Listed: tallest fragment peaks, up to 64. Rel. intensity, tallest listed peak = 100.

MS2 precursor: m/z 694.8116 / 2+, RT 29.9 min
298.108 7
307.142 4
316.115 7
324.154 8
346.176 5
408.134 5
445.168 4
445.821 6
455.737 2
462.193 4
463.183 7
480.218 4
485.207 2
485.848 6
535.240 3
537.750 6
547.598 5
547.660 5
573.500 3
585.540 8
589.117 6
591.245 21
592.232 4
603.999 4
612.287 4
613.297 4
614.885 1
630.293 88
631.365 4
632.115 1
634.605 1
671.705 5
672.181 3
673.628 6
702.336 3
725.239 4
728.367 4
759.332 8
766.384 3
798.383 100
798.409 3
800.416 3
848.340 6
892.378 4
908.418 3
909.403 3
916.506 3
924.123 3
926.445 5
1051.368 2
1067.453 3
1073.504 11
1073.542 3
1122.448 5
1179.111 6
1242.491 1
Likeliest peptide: EGEFQPAPPEC(+57.02)K, confident, 99%
Modified residues: carbamidomethylation on C11 | Monoisotopic mass: 1387.6078 Da | Matched intensity: 64% | Order not fixed by the main ion series: E1-E3, P6-A7, P8-E10
What each peak is: y7 (798.383), y5 (630.293), b5 (591.245), y9 (1073.504), PPE internal (324.154), b7 (759.332), b3-H2O (298.108), b3 (316.115), b4 (463.183), y8 (926.445), y2 (307.142), y5-H2O (612.287), b4-H2O (445.168), y8-NH3 (909.403), y8-H2O (908.418), b11 (1242.491)

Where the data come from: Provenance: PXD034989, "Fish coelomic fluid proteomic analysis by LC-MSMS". Proteins were cut into peptides with trypsin. Acquired on timsTOF Pro.